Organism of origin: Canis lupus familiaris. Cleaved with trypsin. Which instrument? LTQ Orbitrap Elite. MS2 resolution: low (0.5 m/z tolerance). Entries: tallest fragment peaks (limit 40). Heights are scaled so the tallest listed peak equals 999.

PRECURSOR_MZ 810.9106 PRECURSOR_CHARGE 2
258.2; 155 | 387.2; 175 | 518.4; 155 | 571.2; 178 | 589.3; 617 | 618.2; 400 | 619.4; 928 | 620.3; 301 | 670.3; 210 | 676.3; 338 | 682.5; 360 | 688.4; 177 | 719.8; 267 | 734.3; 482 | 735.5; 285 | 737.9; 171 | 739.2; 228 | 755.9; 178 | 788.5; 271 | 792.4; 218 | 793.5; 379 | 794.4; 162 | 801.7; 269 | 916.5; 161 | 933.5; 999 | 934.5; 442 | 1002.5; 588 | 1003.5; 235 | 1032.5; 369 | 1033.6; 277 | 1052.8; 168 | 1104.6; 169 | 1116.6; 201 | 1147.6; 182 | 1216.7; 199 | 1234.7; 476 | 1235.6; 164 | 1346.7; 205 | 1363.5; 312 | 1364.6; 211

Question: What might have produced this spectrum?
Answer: [+57.0215]-SLESDVKADTSGNLK - probable

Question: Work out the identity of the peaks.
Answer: 258.2 (b2) | 387.2 (b3) | 518.4 (y5) | 571.2 (b5-H2O) | 589.3 (b5) | 618.2 (y12++) | 619.4 (y6) | 620.3 (y6 isotope) | 670.3 (b6-H2O) | 682.5 (y13++) | 688.4 (b6) | 734.3 (y7) | 735.5 (y7 isotope) | 737.9 (b14++) | 801.7 (prec-H2O++) | 916.5 (y9-NH3) | 933.5 (y9) | 934.5 (y9 isotope) | 1002.5 (b9) | 1003.5 (b9 isotope) | 1032.5 (y10) | 1033.6 (y10 isotope) | 1147.6 (y11) | 1216.7 (y12-H2O) | 1234.7 (y12) | 1235.6 (y12 isotope) | 1346.7 (y13-NH3) | 1363.5 (y13) | 1364.6 (y13 isotope)

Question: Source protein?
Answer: Annexin A13 (ANXA13, Q29471), residues 135 to 149 (shared; other genes: 4).

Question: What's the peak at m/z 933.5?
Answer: What appears at m/z 933.5 is y9, namely the last 9 residues (KADTSGNLK), charge 1+.

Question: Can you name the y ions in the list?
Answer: y5, y6, y7, y9, y10, y11, y12 and y13.